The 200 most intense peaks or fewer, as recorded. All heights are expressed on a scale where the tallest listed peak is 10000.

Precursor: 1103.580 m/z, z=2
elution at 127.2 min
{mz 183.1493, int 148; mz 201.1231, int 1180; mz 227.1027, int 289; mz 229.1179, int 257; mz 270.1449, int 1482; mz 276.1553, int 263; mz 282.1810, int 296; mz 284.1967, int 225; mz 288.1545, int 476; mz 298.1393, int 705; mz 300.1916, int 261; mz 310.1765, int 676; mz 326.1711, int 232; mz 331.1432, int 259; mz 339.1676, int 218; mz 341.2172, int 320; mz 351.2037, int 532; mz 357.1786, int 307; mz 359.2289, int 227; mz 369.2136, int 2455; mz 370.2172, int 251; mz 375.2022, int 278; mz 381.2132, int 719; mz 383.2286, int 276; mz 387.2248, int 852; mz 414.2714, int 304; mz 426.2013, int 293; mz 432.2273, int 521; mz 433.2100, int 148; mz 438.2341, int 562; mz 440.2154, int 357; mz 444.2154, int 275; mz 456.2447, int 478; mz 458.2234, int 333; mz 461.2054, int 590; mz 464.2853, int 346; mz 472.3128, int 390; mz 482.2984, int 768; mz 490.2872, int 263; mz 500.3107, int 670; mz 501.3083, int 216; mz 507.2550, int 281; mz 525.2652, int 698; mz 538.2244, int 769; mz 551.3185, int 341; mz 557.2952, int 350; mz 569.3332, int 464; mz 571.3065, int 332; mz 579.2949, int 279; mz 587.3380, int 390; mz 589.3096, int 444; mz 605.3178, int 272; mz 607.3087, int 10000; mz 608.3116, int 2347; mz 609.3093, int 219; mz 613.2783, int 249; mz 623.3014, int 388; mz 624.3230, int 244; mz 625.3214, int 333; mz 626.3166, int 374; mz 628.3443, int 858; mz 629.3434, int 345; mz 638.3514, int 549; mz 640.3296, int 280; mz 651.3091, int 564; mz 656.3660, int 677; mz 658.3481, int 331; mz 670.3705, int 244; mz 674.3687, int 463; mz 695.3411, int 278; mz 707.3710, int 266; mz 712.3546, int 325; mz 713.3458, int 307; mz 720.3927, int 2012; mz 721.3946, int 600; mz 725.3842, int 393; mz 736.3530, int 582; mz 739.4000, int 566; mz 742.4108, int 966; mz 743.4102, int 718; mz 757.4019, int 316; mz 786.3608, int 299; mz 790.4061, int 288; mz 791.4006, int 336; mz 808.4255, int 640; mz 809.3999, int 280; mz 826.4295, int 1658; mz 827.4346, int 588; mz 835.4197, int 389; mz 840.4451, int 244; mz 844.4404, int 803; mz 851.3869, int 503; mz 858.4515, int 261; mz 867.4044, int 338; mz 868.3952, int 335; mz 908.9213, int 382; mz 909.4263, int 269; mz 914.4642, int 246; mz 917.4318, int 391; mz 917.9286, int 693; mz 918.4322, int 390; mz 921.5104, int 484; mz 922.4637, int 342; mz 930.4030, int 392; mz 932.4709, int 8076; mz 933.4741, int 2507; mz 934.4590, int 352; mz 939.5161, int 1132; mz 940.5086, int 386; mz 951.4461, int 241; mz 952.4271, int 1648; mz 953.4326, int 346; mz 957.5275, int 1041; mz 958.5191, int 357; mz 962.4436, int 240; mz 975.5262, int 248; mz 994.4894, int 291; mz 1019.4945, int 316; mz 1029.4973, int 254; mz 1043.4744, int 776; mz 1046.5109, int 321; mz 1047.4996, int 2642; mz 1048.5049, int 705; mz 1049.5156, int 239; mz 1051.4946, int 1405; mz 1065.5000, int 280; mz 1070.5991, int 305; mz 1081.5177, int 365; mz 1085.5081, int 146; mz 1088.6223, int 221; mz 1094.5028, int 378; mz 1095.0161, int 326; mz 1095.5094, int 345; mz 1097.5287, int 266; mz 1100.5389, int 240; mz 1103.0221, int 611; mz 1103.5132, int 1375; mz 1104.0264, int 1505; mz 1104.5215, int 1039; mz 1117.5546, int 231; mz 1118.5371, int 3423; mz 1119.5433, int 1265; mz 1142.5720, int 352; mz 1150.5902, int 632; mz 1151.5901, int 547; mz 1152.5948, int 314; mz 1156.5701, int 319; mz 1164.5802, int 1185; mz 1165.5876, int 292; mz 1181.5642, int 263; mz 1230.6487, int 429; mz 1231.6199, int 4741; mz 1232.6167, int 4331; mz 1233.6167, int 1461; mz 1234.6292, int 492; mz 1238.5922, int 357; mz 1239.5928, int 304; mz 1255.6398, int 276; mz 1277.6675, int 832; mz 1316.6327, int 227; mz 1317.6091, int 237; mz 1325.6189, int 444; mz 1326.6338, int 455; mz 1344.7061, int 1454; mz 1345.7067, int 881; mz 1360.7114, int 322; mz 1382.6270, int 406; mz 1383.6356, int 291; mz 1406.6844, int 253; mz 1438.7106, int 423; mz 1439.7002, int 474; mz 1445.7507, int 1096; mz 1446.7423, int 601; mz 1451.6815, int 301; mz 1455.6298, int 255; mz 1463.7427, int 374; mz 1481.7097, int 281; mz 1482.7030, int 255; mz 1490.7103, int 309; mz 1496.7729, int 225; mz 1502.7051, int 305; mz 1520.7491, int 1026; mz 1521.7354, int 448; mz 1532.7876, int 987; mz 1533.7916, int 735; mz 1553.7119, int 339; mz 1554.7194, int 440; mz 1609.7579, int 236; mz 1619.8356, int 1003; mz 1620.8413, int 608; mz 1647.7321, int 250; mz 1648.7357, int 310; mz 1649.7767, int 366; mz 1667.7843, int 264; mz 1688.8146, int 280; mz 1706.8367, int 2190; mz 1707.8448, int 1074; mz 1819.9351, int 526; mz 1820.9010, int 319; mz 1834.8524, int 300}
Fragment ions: y5 = 607.3087; y8 = 932.4709; y11 = 1231.6199; y11 iso1 = 1232.6167; y10 = 1118.5371; y9 = 1047.4996; y8 iso1 = 933.4741; b4-H2O = 369.2136; y5 iso1 = 608.3116; y16 = 1706.8367; y6 = 720.3927; b3-H2O = 270.1449; y11 iso2 = 1233.6167; y12 = 1344.7061; y10 iso1 = 1119.5433; b2 = 201.1231; y13 = 1445.7507; y16 iso1 = 1707.8448; b10-H2O = 957.5275; y14 = 1532.7876; y12 iso1 = 1345.7067; b4 = 387.2248; b9-H2O = 844.4404; b5-H2O = 482.2984; y14 iso1 = 1533.7916; y3 = 381.2132; internal PEA = 298.1393; y9 iso1 = 1048.5049; b7-H2O = 656.3660; y2 = 310.1765; b5 = 500.3107; y13 iso1 = 1446.7423; y6 iso1 = 721.3946; internal PEAY = 461.2054; y17 = 1819.9351; y11 iso3 = 1234.6292; b3 = 288.1545; b6-H2O = 569.3332; b7 = 674.3687; a5 = 472.3128; b6 = 587.3380; y7 = 835.4197; internal PDIPEA = 623.3014; internal LSV-H2O = 282.1810; internal PE = 227.1027; internal LSV = 300.1916; internal DI = 229.1179; y9-H2O = 1029.4973; b4-H2O iso1 = 370.2172; y8-H2O = 914.4642; y9 iso2 = 1049.5156; internal PDI = 326.1711; a4 = 359.2289; b11 = 1088.6223; y5 iso2 = 609.3093
Best candidate: SLSVLSSSTIIAN(+0.98)PDIPEAYK, probability 0.99
Mods: deamidation on N13
Molecular formula: C98H160N22O35
Matched intensity: 54%
Bond coverage: 17 of 20
Measured neutral mass: 2205.145 Da
Order not fixed by the main ion series: S1-L2, P17-E18, Y20-K21

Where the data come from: Taxonomy: Homo sapiens. Sample conditions: run type: fraction series; material: cell lysate tryptic digest; method: 2D SCX-RP UHPLC-MS/MS, long gradients; fraction: SCX 10 mM salt step. Digested with trypsin. Fragmented using HCD.